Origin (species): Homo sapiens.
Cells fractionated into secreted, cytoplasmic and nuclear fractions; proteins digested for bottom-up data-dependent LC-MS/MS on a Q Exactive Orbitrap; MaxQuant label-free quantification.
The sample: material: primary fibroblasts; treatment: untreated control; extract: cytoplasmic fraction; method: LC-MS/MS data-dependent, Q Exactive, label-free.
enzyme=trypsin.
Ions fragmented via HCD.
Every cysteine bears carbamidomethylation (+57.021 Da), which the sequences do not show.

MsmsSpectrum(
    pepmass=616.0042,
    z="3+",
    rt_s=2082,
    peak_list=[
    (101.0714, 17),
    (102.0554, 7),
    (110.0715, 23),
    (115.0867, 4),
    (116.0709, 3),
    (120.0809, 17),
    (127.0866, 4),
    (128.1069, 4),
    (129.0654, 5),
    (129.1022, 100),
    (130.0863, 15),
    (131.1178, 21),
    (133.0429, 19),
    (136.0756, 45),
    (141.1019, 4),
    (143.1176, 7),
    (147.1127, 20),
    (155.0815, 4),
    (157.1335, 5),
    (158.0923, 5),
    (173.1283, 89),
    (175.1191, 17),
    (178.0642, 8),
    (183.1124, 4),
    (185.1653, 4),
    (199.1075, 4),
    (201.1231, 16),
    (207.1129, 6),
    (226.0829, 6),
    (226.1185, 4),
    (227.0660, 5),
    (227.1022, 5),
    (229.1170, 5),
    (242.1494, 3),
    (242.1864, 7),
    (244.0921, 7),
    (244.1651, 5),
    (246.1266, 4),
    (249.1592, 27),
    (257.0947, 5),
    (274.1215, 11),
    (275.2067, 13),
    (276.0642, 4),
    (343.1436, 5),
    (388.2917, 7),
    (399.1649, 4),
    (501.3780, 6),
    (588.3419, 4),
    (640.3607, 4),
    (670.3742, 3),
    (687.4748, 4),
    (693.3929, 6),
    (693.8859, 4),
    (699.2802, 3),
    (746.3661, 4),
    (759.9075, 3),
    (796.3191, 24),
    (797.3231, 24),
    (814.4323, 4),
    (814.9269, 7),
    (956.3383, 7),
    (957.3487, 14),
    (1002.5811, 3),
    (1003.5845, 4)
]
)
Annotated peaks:
m/z 129.1022: y1-H2O
m/z 173.1283: a2
m/z 147.1127: y1
m/z 101.0714: imm Q
m/z 201.1231: b2
m/z 130.0863: y1-NH3
m/z 275.2067: y2
m/z 814.9269: y15-NH3 2+
m/z 102.0554: imm E
m/z 388.2917: y3
m/z 501.3780: y4
m/z 814.4323: y15-H2O 2+
m/z 183.1124: b2-H2O
m/z 687.4748: y6
m/z 1003.5845: y9 iso1
m/z 1002.5811: y9
Candidates, best first:
* SLQDQGSKAEDSVLLKK [0.90]
Modifications: none
Molecular formula: C78H136N22O29
Backbone bonds with an ion: 7 of 16
From protein: Protein Hook homolog 3 (HOOK3, Q86VS8)
Species: Homo sapiens